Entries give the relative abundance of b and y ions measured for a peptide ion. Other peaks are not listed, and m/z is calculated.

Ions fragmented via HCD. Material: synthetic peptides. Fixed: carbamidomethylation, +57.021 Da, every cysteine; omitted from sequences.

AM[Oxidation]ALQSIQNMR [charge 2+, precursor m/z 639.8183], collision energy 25
175.119 6 y1
219.080 46 b2
290.117 75 b3
306.159 7 y2
403.201 30 b4
420.202 16 y3
438.721 1 y7(2+)
495.263 2 y8(2+)
530.782 3 y9(2+)
531.260 13 b5
548.261 32 y4
604.300 6 y10(2+)
618.292 5 b6
661.345 18 y5
731.376 5 b7
748.377 74 y6
876.436 100 y7
973.477 2 b9
989.520 35 y8
1060.557 74 y9
1104.518 3 b10

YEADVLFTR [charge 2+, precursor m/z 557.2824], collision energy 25
175.119 3 y1
276.167 7 y2
293.113 100 b2
364.150 13 b3
423.235 19 y3
479.177 10 b4
536.319 32 y4
578.246 5 b5
635.388 16 y5
691.330 2 b6
750.414 21 y6
821.452 91 y7
950.494 12 y8

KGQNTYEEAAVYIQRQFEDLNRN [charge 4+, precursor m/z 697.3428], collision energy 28
133.061 11 y1
403.205 3 y3
411.193 4 b7(2+)
475.714 10 b8(2+)
511.233 16 b9(2+)
516.289 7 y4
529.273 6 b5
546.751 11 b10(2+)
596.297 10 y9(2+)
631.316 7 y5
660.326 22 y10(2+)
692.336 8 b6
716.868 36 y11(2+)
760.358 4 y6
798.400 100 y12(2+)
821.379 10 b7
847.934 37 y13(2+)
883.453 31 y14(2+)
907.427 2 y7
918.971 11 y15(2+)
940.469 3 b16(2+)
950.421 14 b8
983.492 5 y16(2+)
1021.458 10 b9
1048.014 3 y17(2+)
1092.496 18 b10
1191.564 4 b11
1192.579 2 b20(2+)

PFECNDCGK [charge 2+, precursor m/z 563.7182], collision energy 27
147.113 5 y1
204.134 8 y2
245.128 40 b2
364.165 28 y3
374.171 18 b3
479.192 6 y4
515.192 13 y8(2+)
534.202 3 b4
593.235 12 y5
648.245 2 b5
753.265 37 y6
763.272 15 b6
882.308 100 y7
923.302 2 b7
980.324 2 b8
1029.376 66 y8